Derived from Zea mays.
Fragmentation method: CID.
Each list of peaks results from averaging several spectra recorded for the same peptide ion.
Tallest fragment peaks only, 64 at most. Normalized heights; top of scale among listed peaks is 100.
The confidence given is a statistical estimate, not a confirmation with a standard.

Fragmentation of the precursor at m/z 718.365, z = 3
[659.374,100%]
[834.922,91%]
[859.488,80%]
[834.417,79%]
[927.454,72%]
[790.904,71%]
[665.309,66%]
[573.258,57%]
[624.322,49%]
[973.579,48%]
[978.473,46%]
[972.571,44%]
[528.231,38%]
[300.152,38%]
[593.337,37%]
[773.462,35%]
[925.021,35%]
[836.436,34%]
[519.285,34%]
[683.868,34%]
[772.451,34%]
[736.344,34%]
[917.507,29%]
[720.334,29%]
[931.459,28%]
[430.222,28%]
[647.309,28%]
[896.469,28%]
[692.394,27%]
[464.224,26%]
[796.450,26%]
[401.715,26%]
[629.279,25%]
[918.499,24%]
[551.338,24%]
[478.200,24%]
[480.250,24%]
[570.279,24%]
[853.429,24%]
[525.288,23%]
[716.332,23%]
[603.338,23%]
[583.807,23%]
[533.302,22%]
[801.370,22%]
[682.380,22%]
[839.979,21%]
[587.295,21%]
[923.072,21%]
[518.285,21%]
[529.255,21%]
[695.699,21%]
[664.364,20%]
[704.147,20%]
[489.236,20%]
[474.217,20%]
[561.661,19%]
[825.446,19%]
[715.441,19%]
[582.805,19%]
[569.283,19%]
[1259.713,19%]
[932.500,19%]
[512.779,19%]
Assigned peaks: y6 (665.31); y7 (736.34); y9 (978.47); y15++ (790.90); y16++ (834.42); y17++ (927.45); b3 (300.15); b5 (573.26); b6 (720.33); internal WSFG (478.20); y16++ M+1 (834.92)
Top hit: ADIWSFGITALELAHGHAPF
How sure: 90%
Could also be: none
PTMs: none | Monoisotopic mass: 2152.0742 Da | Explained intensity: 29% | Bond coverage: 7 of 19 | Stretches of unproven order: A1-I3, G7-L11, E12-L13, H15-F20